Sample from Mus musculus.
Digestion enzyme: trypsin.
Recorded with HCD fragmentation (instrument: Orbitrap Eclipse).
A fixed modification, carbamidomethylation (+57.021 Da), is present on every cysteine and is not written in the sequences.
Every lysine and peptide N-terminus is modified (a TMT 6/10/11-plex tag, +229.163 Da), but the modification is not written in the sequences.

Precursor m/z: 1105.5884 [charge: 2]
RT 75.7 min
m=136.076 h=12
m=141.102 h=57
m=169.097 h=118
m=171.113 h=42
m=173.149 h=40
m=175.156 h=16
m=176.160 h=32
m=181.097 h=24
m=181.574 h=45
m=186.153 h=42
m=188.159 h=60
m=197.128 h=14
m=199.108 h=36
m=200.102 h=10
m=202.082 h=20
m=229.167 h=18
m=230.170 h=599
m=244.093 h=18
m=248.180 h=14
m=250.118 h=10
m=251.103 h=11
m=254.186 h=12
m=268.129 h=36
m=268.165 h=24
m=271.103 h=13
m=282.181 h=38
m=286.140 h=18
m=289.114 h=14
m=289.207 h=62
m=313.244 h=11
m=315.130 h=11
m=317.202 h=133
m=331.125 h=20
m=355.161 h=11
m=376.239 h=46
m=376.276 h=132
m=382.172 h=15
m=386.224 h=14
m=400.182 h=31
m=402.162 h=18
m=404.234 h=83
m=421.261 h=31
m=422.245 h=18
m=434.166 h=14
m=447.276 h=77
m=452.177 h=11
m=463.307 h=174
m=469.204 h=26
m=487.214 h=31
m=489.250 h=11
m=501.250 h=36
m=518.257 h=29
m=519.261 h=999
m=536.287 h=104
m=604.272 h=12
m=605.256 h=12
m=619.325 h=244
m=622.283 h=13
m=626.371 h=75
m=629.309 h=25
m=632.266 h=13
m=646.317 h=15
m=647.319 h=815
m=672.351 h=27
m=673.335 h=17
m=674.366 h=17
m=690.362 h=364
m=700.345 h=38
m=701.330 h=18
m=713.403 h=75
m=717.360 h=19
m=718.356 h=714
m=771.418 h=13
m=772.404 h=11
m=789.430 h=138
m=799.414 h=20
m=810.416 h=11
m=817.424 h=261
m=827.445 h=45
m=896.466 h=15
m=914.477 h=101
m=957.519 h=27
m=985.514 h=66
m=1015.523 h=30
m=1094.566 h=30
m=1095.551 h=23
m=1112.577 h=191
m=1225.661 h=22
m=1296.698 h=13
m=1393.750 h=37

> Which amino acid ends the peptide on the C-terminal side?
Lysine (K)

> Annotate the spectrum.
immonium Y = 136.076, int. PA-CO = 141.102, int. PA = 169.097, int. AV = 171.113, int. PT-H2O = 181.097, int. VP = 197.128, int. PT = 199.108, int. QA = 200.102, int. SN = 202.082, cleaved tag = 230.170, int. DQ = 244.093, int. SY = 251.103, int. PTS-H2O = 268.129, int. AVP = 268.165, int. SNS-H2O = 271.103, int. PAI = 282.181, int. PTS = 286.140, int. SNS = 289.114, a1 = 289.207, int. DQA = 315.130, b1 = 317.202, int. SDQ = 331.125, a2 = 376.239, y1 = 376.276, b2-H2O = 386.224, int. PTSN = 400.182, int. SDQA = 402.162, b2 = 404.234, int. SNSY = 452.177, y2 = 463.307, int. PTSNS = 487.214, b3-H2O = 501.250, b3 = 519.261, a4 = 619.325, y3 = 626.371, b4-H2O = 629.309, b4 = 647.319, a5 = 690.362, b5-H2O = 700.345, b5-NH3 = 701.330, y4 = 713.403, b5 = 718.356, a6 = 789.430, b6-H2O = 799.414, y5-NH3 = 810.416, b6 = 817.424, y5 = 827.445, b7-H2O = 896.466, b7 = 914.477, a8 = 957.519, b8 = 985.514, y7 = 1015.523, y8-H2O = 1094.566, y8-NH3 = 1095.551, y8 = 1112.577, y9 = 1225.661, b11 = 1296.698, y11 = 1393.750

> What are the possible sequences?
SSDQAVPAIPTSNSYSK, confident

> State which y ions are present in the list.
y1, y2, y3, y4, y5, y7, y8, y9 and y11.